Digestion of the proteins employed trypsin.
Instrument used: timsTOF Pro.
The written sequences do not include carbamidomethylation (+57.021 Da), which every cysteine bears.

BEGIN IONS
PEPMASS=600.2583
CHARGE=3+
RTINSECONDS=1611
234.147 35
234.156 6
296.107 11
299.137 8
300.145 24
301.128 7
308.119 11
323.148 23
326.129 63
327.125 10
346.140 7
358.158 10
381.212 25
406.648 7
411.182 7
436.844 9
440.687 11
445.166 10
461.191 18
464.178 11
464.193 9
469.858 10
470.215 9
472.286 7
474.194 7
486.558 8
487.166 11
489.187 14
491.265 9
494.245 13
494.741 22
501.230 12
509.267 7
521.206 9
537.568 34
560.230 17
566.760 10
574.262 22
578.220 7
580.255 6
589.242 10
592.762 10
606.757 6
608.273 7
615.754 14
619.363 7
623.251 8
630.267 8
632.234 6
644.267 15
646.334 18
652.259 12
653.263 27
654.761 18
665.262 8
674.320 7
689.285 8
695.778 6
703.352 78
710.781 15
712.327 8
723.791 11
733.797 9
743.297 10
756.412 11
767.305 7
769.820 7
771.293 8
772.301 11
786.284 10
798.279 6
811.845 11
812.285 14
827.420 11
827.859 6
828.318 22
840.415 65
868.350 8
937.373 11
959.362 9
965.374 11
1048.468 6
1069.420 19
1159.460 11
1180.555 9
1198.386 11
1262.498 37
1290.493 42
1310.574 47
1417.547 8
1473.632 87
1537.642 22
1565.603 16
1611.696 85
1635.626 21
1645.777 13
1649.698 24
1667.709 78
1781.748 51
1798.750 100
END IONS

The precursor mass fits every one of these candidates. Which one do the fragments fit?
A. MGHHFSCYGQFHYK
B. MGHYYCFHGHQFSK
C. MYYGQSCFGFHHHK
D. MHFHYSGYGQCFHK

MGHYYCFHGHQFSK, labeled B. Matched b and y ions per candidate: 3 for A, 19 for B, 1 for C and 2 for D.

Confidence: 0.99
Peak annotations: 1798.75: precursor; 1473.63: y(11); 1667.71: y(13); 703.35: y(6); 840.42: y(7); 326.13: b(3); 1310.57: y(10); 1290.49: b(10); 1262.50: a(10); 234.15: y(2); 537.57: y(12)^3+; 381.21: y(3); 1649.70: y(13)-H2O; 323.15: internal-GHQ; 574.26: y(9)^2+; 1635.63: b(13)-NH3; 646.33: y(5); 1565.60: b(12); 489.19: b(4); 812.29: b(6); 494.25: y(8)^2+; 652.26: b(5); 308.12: b(3)-H2O; 487.17: internal-YYC; 445.17: internal-CFH; 959.36: b(7); 464.19: internal-HYY; 491.27: y(4)-H2O; 470.22: internal-GHQF; 406.65: b(6)^2+; 509.27: y(4)